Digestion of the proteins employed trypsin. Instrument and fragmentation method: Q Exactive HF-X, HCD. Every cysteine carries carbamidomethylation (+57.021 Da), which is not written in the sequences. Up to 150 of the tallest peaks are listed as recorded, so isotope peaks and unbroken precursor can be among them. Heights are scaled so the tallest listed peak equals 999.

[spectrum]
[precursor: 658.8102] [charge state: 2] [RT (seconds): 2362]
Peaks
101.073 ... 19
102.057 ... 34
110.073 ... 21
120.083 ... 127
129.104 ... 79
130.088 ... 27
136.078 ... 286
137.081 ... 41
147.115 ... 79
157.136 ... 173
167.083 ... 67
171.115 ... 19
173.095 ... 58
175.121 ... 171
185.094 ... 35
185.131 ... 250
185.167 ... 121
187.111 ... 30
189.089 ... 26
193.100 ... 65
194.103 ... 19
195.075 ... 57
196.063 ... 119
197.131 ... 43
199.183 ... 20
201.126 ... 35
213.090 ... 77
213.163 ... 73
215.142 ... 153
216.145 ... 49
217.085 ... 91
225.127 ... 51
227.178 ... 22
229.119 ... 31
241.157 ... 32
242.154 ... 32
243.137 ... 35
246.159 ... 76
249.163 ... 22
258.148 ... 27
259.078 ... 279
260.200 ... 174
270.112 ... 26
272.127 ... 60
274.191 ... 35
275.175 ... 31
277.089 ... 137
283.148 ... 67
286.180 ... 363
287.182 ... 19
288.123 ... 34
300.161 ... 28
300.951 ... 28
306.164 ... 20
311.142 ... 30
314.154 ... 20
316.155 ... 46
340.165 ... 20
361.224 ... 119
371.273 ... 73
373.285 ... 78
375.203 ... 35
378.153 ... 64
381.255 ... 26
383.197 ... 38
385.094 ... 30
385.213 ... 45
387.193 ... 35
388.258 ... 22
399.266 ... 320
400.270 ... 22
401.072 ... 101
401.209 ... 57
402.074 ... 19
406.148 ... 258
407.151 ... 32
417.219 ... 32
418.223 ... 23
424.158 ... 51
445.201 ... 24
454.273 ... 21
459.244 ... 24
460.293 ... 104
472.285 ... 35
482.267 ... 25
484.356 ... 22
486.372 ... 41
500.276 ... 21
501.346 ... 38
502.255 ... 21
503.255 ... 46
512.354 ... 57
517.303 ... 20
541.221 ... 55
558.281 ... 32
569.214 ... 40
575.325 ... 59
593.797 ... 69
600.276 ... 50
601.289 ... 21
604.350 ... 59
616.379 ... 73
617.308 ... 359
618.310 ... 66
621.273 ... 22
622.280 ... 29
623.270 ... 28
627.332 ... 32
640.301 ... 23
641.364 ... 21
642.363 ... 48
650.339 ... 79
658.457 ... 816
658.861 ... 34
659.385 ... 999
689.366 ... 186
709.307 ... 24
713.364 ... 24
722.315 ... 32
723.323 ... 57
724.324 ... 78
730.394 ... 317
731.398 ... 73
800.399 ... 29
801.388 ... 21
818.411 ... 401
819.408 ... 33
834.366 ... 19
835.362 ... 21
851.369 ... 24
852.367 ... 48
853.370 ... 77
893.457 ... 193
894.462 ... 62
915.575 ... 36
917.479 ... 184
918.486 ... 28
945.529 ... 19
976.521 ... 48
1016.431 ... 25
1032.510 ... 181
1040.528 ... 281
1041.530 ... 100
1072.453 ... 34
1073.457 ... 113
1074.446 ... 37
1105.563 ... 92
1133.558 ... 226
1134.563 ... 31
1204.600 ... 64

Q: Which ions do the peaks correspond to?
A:
| m/z | ion |
|---|---|
| 175.121 | y1 +R |
| 246.159 | y2 +A |
| 375.203 | y3 +E |
| 617.308 | y5 +NQ |
| 730.394 | y6 +I |
| 893.457 | y7 +Y |
| 1040.528 | y8 +F |
| 277.089 | b2 +EM[+15.9949] |
| 424.158 | b3 +F |
| 600.276 | y5-17 |
| 713.364 | y6-17 |
| 213.090 | b2-64 |
| 259.078 | b2-18 |
| 406.148 | b3-18 |
| 569.214 | b4-18 |
| 102.057 | a1 |
| 101.073 | immonium Q |
| 120.083 | immonium F |
| 136.078 | immonium Y |
| 137.081 | immonium Y isotope |
| 407.151 | b3-18 isotope |
| 618.310 | y5 isotope |
| 731.398 | y6 isotope |
| 894.462 | y7 isotope |
| 1041.530 | y8 isotope |

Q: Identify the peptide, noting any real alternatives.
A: EM[+15.9949]FYINQEAR, probability 0.99
Another precursor seems to contribute: LATDVENDVSVR/2 at m/z 659.34, with b2 185.131, y2 274.191, b3 286.180, y3 361.224, b4 401.209, y4 460.293, b5 500.276, y5 575.325, y6 689.366, y7 818.411, y8 917.479, y9 1032.510, y10 1133.558, y11 1204.600